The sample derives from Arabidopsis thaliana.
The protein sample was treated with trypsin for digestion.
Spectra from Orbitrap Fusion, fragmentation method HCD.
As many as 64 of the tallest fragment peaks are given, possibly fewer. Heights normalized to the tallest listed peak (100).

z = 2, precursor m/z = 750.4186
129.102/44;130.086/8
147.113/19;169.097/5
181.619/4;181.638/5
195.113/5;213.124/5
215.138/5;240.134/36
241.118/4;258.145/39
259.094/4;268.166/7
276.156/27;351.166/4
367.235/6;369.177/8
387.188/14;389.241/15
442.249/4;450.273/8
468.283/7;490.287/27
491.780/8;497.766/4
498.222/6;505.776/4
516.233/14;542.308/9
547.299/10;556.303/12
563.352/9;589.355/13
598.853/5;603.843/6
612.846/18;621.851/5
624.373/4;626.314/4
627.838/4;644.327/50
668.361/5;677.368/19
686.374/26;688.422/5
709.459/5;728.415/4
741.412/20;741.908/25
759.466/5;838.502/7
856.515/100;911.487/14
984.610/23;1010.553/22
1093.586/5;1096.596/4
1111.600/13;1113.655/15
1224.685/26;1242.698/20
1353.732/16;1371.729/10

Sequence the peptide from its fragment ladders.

The neutral mass calculated from the precursor m/z 750.4186 and charge 2+ is 1498.823 Da.

y series, C-terminal end first, starting from the mass of water plus a proton (19.018):
y1 147.113: +128.095 = K
y2 276.156: +129.043 = E
y3 389.241: +113.085 = L/I
y4 490.287: +101.046 = T
y5 589.355: +99.068 = V
y6 688.422: +99.067 = V
y7 759.466: +71.044 = A
y8 856.515: +97.049 = P
y9 984.610: +128.095 = K
y10 1113.655: +129.045 = E
y11 1242.698: +129.043 = E
y12 1371.729: +129.031 = E
Whole peptide (MH+) minus the last y ion: 128.10 = K

b fragments, read from the N-terminus, starting with one proton (1.007):
b2 258.145: +257.138 = a gap that may be E + K, or R + T (this step gives no order)
b3 387.188: +129.043 = E
b4 516.233: +129.045 = E
b5 644.327: +128.094 = K
b? 911.487: +267.160 = a gap, not read here
b? 1010.553: +99.066 = V
b? 1111.600: +101.047 = T
b? 1224.685: +113.085 = L/I
b? 1353.732: +129.047 = E
Step from the final b ion to the whole peptide (MH+ - H2O): 128.09 = K

Matched peptide: KEEEKPAVVTIEK. Calculated mass: 1498.824 Da. These steps cannot tell L from I.

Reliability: very high, 99%
Annotation: 856.515 [y8]; 644.327 [b5]; 129.102 [y1-18]; 258.145 [b2]; 240.134 [b2-18]; 276.156 [y2]; 490.287 [y4]; 686.374 [y12^2]; 1224.685 [b11]; 741.908 [precursor-17^2]; 984.610 [y9]; 1010.553 [b9]; 1242.698 [y11]; 741.412 [precursor-18^2]; 147.113 [y1]; 677.368 [b12^2]; 612.846 [b11^2]; 1353.732 [b12]; 1113.655 [y10]; 389.241 [y3]; 911.487 [b8]; 516.233 [b4]; 387.188 [b3]; 1111.600 [b10]; 589.355 [y5]; 556.303 [b10^2]; 547.299 [b10-18^2]; 1371.729 [y12]; 130.086 [y1-17]; 369.177 [b3-18]; 838.502 [y8-18]; 268.166 [PAV internal]; 468.283 [PAVVT internal]; 498.222 [b4-18]; 367.235 [PAVV internal]; 603.843 [b11-18^2]; 1093.586 [b10-18]; 688.422 [y6]; 169.097 [PA internal]; 759.466 [y7]; 621.851 [y11^2]; 215.138 [TI internal]; 668.361 [b12-18^2]; 241.118 [b2-17]; 259.094 [EE internal]; 626.314 [b5-18]; 505.776 [b9^2]